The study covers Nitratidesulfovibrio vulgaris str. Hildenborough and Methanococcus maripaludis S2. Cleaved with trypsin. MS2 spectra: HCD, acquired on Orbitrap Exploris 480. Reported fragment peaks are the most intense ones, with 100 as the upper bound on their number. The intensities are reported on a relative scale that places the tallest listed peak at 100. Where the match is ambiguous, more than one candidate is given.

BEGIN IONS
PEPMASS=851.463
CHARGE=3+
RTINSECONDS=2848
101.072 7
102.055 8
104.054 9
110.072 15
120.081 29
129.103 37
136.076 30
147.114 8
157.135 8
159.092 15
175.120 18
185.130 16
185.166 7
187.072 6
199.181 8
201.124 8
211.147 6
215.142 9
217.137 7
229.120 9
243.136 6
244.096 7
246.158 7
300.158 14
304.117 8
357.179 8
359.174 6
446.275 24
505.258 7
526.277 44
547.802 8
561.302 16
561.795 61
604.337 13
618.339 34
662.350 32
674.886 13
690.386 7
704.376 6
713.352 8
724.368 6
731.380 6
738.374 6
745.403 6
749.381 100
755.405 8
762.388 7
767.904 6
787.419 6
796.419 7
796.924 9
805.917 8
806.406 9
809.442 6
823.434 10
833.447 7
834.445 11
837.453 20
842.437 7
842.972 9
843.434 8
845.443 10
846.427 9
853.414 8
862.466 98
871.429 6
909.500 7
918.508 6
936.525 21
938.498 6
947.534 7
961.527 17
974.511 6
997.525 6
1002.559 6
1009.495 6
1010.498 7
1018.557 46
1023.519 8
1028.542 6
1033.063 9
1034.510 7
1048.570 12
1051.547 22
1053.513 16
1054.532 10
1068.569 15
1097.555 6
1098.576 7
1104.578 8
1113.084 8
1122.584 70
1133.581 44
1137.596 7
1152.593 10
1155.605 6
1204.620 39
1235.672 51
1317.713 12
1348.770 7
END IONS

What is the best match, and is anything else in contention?
LGVSHETLVDALLADGVLSTDSLAR
Confidence: 99%

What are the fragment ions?
102.055 -> imm(E), 110.072 -> imm(H), 157.135 -> int AL-CO, 175.120 -> y1, 185.130 -> int AL, 187.072 -> int DA, 201.124 -> int LS, 215.142 -> int TL, 244.096 -> int ADG, 246.158 -> y2, 300.158 -> int DAL, 304.117 -> int STD, 357.179 -> int LADG, 446.275 -> y4, 526.277 -> b10++, 561.302 -> y5, 561.795 -> b11++, 618.339 -> b12++, 662.350 -> y6, 674.886 -> b13++, 724.368 -> b7, 731.380 -> y7-H2O, 749.381 -> y7, 767.904 -> b15++, 787.419 -> b16-H2O++, 796.419 -> b16++, 796.924 -> b16++ iso1, 837.453 -> b8, 862.466 -> y8, 918.508 -> b9-H2O, 936.525 -> b9, 961.527 -> y9, 1018.557 -> y10, 1051.547 -> b10, 1097.555 -> b22++, 1098.576 -> y21++, 1104.578 -> b11-H2O, 1122.584 -> b11, 1133.581 -> y11, 1204.620 -> y12, 1235.672 -> b12, 1317.713 -> y13, 1348.770 -> b13

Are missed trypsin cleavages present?
There are none.

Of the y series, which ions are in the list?
y1, y2, y4, y5, y6, y7, y8, y9, y10, y11, y12, y13 and y21.

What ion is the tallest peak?
What appears at m/z 749.381 is y7, namely the last 7 residues (STDSLAR), charge 1+.

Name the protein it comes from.
Uncharacterized protein (DVU_0909, Q72DM0, Nitratidesulfovibrio vulgaris), residues 67 to 91.